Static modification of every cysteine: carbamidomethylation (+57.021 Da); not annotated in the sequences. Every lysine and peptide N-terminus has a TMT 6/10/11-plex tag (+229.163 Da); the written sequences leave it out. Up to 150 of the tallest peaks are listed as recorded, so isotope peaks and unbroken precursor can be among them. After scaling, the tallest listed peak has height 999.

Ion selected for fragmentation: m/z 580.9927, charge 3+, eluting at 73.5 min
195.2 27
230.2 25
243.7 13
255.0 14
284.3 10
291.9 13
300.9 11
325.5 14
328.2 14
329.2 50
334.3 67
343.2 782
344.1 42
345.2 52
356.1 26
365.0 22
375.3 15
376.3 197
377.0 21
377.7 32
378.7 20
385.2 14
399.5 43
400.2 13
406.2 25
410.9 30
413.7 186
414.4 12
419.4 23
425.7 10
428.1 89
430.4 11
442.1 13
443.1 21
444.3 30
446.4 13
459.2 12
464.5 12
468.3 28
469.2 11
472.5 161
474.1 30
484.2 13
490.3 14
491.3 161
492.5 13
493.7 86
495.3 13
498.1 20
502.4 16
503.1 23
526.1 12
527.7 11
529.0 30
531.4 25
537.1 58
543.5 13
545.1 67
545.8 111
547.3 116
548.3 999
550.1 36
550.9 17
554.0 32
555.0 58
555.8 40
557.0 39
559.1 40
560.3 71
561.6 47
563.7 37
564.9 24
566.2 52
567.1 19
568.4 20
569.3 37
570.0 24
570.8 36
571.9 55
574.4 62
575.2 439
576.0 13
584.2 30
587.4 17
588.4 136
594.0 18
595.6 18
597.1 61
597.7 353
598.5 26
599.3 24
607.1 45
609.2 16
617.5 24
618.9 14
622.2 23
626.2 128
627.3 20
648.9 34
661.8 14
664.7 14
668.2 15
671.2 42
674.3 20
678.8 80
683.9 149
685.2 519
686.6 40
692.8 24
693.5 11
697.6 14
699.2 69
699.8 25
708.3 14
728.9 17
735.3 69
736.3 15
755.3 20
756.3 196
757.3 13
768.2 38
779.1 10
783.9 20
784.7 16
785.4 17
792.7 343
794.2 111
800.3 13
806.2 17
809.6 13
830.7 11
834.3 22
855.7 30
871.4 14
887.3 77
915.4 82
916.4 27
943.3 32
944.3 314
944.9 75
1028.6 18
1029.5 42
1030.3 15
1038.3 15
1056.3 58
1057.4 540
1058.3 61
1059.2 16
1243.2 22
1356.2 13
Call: VRPEDCSIGLLPR - highly likely, 90%
PTMs: only the fixed ones | Chemical formula: C72[13C]4H130N21[15N]O22S | Monoisotopic mass: 1739.9555 Da | Precursor error: +0.4 ppm | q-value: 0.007 | Source protein: Receptor-type tyrosine-protein phosphatase T (Ptprt, Q99M80) | Location: 1202-1214 | Species: Mus musculus | Measured neutral mass: 1739.956 Da | Residues whose order the peaks leave open: R2-D5, S7-R13
Peak identities: 329.2 (b1), 413.7 (b5²⁺), 468.3 (b2-NH3), 469.2 (b2-NH3 13C), 493.7 (b6²⁺), 575.2 (precursor-H2O³⁺), 915.4 (y8), 916.4 (y8 13C)

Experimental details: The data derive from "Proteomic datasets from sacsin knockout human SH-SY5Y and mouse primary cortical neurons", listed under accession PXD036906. The specimen is from Mus musculus. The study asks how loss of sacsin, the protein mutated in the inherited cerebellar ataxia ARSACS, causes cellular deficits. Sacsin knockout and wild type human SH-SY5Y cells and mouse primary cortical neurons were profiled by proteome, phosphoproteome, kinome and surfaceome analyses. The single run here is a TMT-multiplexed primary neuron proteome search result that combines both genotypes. Protease used: trypsin. Frag. method: CID. Expect fragment mass errors of up to 0.5 m/z.